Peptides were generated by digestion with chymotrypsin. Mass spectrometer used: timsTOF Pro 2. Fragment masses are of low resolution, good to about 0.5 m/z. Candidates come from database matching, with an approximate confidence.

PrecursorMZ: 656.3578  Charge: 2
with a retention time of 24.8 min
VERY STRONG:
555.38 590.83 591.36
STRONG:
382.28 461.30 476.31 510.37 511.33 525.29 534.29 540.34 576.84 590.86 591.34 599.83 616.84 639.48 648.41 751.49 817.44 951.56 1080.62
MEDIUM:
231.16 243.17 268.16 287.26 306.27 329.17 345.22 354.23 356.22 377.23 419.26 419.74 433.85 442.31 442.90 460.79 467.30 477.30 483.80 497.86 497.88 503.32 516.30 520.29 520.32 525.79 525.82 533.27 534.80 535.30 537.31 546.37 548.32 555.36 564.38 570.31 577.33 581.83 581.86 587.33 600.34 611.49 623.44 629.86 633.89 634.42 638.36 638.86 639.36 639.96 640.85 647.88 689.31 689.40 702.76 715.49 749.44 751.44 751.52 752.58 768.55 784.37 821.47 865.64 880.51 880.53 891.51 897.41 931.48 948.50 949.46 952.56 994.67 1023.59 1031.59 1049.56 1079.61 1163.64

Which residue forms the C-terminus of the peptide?
Leucine or isoleucine, written L/I.

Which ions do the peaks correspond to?
382.28	y3
476.31	y8^2+
510.37	y4
534.29	b10^2+
540.34	y10^2+
590.83	y11^2+ or b11^2+
623.44	y5
689.40	b7
751.49	y6
784.37	b8-18
880.53	y7
951.56	y8
952.56	y8 isotope
1049.56	b10-18
1079.61	y10
1163.64	b11-17 or y11-17

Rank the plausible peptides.
MTGAAEQIKHIL
Chance of being right: 99%

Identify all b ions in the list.
b7 and b10.

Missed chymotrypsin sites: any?
None present.